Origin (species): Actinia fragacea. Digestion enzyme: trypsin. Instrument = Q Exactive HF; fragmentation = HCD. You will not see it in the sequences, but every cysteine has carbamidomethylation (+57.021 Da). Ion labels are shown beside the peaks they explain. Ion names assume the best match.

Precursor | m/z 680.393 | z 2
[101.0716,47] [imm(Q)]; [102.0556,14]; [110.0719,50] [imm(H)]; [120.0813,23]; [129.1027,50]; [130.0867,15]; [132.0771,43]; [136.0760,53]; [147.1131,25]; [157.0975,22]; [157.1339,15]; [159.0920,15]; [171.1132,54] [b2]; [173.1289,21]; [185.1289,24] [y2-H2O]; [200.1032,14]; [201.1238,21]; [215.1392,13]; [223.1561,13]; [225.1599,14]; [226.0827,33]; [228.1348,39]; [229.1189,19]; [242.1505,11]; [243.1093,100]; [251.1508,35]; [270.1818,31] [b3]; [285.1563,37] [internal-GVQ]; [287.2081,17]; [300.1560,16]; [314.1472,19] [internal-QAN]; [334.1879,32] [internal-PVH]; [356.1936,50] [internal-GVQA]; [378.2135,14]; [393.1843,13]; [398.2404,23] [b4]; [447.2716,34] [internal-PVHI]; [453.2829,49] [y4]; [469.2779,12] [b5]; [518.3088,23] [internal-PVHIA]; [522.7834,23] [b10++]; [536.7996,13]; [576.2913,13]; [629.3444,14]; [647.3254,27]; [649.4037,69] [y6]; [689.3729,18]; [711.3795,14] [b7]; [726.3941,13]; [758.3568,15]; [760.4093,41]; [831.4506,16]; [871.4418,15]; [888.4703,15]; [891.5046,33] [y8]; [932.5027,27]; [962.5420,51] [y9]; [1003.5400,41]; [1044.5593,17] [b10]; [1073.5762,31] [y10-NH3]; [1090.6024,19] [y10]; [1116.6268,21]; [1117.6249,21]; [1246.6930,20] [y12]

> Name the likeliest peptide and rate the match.
IGVQANQPVHIAL - near certain

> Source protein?
NADH dehydrogenase [ubiquinone] 1 alpha subcomplex subunit 8 (LOC116296624, A0A6P8HVU3, Actinia tenebrosa), residues 114 to 126.

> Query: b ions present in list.
b2, b3, b4, b5, b7 and b10.

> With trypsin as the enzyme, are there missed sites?
Missed sites: 0.